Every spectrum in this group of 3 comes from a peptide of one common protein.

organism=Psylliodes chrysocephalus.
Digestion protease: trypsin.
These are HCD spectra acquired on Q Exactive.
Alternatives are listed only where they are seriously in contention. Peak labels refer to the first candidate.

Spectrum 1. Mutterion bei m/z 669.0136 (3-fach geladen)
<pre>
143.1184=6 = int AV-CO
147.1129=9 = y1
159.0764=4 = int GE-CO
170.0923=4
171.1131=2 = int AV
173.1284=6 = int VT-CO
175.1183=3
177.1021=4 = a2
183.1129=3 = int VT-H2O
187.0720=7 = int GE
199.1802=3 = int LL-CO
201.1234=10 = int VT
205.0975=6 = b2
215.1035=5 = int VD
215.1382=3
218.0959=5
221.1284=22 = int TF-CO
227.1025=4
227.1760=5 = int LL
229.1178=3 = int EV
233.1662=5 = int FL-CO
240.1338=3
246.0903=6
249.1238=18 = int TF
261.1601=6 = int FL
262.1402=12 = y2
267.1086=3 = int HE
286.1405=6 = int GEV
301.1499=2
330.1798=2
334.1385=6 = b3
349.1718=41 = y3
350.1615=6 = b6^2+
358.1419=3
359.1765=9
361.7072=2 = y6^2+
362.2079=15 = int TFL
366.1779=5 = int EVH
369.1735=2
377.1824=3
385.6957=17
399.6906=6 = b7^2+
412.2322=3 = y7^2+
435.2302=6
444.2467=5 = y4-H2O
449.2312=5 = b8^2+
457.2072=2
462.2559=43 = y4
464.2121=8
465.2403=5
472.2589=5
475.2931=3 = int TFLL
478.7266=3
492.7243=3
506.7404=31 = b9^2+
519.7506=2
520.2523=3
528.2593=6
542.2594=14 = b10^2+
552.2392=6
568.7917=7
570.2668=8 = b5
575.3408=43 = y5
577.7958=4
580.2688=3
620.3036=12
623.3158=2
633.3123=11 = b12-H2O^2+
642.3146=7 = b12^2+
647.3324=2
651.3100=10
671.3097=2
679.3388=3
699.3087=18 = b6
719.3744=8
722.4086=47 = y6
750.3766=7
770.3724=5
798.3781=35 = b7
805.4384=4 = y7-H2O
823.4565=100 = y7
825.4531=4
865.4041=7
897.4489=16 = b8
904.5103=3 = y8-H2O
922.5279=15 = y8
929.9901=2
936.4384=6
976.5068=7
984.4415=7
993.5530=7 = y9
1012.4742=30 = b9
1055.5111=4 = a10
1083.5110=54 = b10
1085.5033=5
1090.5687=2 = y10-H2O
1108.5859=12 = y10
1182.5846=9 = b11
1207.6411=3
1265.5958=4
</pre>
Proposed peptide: FGEVHEVVDAVTFLLSDK
Assignment confidence: very high, 99%
Also possible: none close

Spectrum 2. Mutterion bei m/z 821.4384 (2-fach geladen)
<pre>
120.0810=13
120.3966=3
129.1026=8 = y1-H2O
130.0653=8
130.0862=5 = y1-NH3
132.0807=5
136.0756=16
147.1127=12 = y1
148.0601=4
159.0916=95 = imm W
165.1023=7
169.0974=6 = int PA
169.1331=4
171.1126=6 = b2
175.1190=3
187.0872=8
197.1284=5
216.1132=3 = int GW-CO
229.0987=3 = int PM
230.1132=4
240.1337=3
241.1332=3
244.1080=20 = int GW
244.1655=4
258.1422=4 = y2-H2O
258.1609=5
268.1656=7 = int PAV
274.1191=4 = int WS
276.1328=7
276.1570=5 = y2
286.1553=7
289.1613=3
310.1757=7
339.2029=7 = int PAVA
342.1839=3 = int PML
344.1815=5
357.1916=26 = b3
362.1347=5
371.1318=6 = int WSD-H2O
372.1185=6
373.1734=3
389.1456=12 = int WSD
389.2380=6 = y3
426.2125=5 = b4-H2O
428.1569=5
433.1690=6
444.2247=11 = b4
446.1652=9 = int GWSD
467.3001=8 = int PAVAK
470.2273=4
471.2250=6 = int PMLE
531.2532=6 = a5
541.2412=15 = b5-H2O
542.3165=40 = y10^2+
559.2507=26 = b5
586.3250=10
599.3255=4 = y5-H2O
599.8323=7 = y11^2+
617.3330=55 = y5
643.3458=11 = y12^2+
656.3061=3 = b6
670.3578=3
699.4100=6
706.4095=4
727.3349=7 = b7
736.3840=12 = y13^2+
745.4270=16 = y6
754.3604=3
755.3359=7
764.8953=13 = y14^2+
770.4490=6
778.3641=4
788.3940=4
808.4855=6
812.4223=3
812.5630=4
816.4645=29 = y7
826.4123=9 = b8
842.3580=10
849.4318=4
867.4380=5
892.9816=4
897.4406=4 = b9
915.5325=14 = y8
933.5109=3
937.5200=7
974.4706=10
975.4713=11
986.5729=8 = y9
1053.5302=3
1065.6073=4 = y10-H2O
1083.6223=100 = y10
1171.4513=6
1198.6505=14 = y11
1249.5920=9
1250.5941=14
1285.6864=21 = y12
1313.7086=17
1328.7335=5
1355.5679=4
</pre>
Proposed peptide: LGWSDPAVAKPMLEK
Assignment confidence: very high, 99%
Also possible: none close

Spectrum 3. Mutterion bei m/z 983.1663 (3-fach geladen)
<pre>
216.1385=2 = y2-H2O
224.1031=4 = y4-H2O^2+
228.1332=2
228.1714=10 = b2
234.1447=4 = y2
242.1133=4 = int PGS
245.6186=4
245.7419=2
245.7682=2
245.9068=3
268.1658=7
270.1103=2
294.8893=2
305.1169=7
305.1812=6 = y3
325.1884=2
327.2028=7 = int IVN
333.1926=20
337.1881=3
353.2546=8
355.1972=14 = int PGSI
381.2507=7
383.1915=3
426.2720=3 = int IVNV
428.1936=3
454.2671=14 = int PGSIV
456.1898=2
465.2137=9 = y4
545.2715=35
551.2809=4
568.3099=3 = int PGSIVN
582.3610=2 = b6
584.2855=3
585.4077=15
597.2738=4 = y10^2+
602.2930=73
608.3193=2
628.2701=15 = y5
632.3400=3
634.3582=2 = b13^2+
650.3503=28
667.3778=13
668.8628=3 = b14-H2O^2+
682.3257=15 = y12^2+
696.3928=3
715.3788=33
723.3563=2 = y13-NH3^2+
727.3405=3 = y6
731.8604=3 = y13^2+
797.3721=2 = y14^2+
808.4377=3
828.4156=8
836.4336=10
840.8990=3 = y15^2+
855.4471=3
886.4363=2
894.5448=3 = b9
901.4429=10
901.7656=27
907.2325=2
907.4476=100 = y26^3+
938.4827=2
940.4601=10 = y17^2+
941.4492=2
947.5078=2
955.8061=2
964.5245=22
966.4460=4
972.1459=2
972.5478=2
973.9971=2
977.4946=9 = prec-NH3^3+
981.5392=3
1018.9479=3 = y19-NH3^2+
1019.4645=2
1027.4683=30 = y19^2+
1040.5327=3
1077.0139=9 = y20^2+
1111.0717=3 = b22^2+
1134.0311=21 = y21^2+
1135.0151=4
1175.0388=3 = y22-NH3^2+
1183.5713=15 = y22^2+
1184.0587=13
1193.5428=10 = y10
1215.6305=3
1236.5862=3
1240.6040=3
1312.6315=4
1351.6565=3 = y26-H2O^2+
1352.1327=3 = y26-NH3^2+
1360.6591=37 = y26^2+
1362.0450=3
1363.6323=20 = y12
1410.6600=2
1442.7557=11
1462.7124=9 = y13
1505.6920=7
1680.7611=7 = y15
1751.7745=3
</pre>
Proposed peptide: KVPGSIVNVSSQASMVGLNNHTVYC[+57.0215]ASK
Assignment confidence: very high, 98%
Also possible: none close

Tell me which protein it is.
Ketoreductase domain-containing protein (PSYICH_LOCUS8297, A0A9P0CQE6).

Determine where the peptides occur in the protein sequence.
KVPGSIVNVSSQASMVGLNNHTVYCASK (126-153), LGWSDPAVAKPMLEK (189-203), FGEVHEVVDAVTFLLSDK (209-226).

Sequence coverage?
Coverage = 61/382 residues = 16%.